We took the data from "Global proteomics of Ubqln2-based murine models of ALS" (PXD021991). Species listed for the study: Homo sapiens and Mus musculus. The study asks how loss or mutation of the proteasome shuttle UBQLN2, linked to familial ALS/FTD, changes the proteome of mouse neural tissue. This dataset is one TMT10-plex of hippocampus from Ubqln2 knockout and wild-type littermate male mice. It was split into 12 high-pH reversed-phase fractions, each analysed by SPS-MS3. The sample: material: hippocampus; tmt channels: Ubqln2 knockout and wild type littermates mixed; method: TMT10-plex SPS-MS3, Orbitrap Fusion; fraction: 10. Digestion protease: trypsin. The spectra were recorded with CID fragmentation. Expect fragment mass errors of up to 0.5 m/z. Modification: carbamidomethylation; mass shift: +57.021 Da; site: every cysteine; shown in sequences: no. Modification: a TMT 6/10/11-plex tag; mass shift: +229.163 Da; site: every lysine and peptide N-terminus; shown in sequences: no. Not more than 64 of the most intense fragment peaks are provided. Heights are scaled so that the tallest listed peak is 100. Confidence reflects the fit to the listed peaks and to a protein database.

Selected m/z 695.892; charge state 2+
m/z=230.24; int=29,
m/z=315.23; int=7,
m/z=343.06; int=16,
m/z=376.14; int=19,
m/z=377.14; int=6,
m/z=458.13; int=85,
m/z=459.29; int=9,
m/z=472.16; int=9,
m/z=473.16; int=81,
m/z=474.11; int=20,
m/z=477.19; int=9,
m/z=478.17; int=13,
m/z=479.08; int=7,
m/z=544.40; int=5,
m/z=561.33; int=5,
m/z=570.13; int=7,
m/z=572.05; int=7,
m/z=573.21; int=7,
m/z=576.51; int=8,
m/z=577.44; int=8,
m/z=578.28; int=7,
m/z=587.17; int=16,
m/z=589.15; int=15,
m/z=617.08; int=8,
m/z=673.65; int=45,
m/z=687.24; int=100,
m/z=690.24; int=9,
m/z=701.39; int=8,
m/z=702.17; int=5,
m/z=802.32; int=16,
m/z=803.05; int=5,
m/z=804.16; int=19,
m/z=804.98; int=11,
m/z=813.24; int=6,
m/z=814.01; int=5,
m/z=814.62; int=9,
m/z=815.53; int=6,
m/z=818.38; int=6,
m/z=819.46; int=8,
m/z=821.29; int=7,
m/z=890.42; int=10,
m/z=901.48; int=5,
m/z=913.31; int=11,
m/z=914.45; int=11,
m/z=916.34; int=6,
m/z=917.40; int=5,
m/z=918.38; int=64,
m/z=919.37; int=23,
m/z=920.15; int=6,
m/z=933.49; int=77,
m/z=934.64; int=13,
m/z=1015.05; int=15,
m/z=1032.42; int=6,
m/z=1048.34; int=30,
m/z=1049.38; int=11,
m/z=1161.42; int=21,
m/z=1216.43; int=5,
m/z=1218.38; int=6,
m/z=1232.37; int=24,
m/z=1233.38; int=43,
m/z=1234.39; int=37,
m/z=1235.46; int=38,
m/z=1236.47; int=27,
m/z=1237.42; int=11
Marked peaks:
376.14  y1 +K
473.16  y2 +P
587.17  y3 +N
701.39  y4 +N
802.32  y5 +T
933.49  y6 +M
1048.34  y7 +D
343.06  b1 +L
458.13  b2 +D
589.15  b3 +M
690.24  b4 +T
804.16  b5 +N
918.38  b6 +N
570.13  y3-NH3
916.34  y6-NH3
315.23  a1
377.14  y1 M+1
459.29  b2 M+1
474.11  y2 M+1
804.98  b5 M+1
919.37  b6 M+1
934.64  y6 M+1
1049.38  y7 M+1
Proposed peptide: LDMTNNPK (99%)
Mods: only the fixed ones; Elemental formula: C54[13C]8H105N13[15N]2O18S; Monoisotopic mass: 1389.7692 Da; Intensity explained: 48%; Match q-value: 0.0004; Source protein: Reticulon-3 (Rtn3, Q9ES97); Residues: 550-557; Taxon: Mus musculus; Neutral mass: 1389.769 Da; Order not shown by the fragments: none